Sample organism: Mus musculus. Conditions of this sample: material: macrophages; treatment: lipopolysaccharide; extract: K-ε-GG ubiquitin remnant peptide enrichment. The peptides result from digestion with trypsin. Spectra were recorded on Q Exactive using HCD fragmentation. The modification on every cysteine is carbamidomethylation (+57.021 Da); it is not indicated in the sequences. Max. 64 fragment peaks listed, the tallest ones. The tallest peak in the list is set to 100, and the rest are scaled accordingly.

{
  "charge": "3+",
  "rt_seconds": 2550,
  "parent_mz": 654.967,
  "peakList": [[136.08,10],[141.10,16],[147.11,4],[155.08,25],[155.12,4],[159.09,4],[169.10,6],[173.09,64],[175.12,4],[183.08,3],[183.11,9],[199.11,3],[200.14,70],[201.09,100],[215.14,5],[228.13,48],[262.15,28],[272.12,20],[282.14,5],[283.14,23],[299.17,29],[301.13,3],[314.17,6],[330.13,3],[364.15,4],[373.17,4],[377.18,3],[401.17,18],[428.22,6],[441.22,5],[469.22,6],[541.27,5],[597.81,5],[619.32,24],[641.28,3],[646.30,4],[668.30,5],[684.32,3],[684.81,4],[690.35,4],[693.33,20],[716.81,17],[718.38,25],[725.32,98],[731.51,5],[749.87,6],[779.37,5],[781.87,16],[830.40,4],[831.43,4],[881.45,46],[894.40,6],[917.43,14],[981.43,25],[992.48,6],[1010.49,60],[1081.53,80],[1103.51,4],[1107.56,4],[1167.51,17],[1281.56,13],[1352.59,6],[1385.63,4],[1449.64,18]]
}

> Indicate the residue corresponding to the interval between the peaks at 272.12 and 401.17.
The distance between the peaks is 129.05, which fits the residue mass of glutamate (E), 129.04.

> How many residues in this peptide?
Number of residues: 16.

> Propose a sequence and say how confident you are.
AEAEIPANWSDM(+15.99)K(+114.04)QDK
Certainty: 0.95

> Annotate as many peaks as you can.
141.10 internal PA-CO | 147.11 y1 | 159.09 imm(W) | 169.10 internal PA | 173.09 a2 | 183.08 b2-H2O | 201.09 b2 | 272.12 b3 | 283.14 internal PAN | 301.13 internal NW | 314.17 internal AEI | 330.13 internal EAE | 373.17 y3-NH3 | 401.17 b4 | 469.22 internal PANW | 641.28 y9(2+) | 693.33 y11-CH4SO(2+) | 716.81 y11-NH3(2+) | 725.32 y11(2+) | 749.87 y12-CH4SO(2+) | 779.37 y5 | 781.87 y12(2+) | 830.40 y6-CH4SO | 894.40 y6 | 917.43 y7-CH4SO | 981.43 y7 | 1103.51 y8-CH4SO | 1167.51 y8 | 1281.56 y9 | 1352.59 y10 | 1385.63 y11-CH4SO | 1449.64 y11

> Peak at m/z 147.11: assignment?
The peak at m/z 147.11 is assigned to y1, which represents the last residue (K), charge 1+.

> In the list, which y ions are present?
y1, y5, y6, y7, y8, y9, y10, y11 and y12.